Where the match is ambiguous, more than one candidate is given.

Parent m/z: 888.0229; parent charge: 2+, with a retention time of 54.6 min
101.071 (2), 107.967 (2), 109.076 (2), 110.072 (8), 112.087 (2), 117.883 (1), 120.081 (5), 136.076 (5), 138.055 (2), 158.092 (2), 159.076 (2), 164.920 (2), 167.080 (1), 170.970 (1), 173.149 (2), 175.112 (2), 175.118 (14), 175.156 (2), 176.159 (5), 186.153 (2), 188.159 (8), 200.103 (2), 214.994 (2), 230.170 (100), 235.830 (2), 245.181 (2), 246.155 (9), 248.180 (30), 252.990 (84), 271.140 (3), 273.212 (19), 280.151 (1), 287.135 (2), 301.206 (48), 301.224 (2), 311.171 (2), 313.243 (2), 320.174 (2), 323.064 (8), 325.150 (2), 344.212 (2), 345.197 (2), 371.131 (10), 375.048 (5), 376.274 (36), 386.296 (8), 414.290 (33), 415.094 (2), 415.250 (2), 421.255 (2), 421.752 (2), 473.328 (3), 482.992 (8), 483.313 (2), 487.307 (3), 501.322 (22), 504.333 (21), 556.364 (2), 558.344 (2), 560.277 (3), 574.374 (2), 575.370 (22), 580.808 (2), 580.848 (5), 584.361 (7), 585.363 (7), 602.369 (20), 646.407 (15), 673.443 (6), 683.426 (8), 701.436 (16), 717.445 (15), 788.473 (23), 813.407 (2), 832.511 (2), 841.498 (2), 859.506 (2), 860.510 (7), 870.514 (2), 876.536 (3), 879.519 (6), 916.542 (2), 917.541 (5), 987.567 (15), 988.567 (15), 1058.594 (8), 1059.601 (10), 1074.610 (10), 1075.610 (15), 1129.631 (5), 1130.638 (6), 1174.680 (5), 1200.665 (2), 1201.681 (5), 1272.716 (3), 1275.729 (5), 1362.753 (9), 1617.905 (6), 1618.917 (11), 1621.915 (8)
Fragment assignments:
376.274,y1
504.333,y2
575.370,y3
646.407,y4
717.445,y5
916.542,y7
1074.610,y9
301.206,b1
414.290,b2
501.322,b3
602.369,b4
701.436,b5
788.473,b6
859.506,b7
987.567,b8
1058.594,b9
1129.631,b10
1200.665,b11
487.307,y2-NH3
558.344,y3-NH3
483.313,b3-H2O
584.361,b4-H2O
683.426,b5-H2O
841.498,b7-H2O
273.212,a1
386.296,a2
473.328,a3
574.374,a4
673.443,a5
159.076,internal SA
200.103,internal AQ
271.140,internal AQA
287.135,internal SAQ
101.071,imm(Q)
230.170,intact tag
988.567,b8 iso1
1059.601,b9 iso1
1130.638,b10 iso1
Likeliest peptide: [TMT6plex]-ALSTVSAQAAAAQK[TMT6plex]
Match confidence: confident
PTMs: a TMT 6/10/11-plex tag on the N-terminus and a TMT 6/10/11-plex tag on K14; Formula: C71[13C]8H137N19[15N]2O24; Explained intensity: 59%; Backbone bonds with an ion: 13 of 13; Neutral mass: 1774.031 Da; Residues whose order the peaks leave open: none

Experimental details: Source organism: Mus musculus. Conditions of this sample: material: CD4+ T cell blasts; extract: streptavidin affinity purification; mixed: p110δ-AviTag vs control pull-down, unstimulated vs TCR-stimulated. Enzyme used for proteolysis: trypsin. Fragment spectra were generated by HCD and measured on Q Exactive Plus.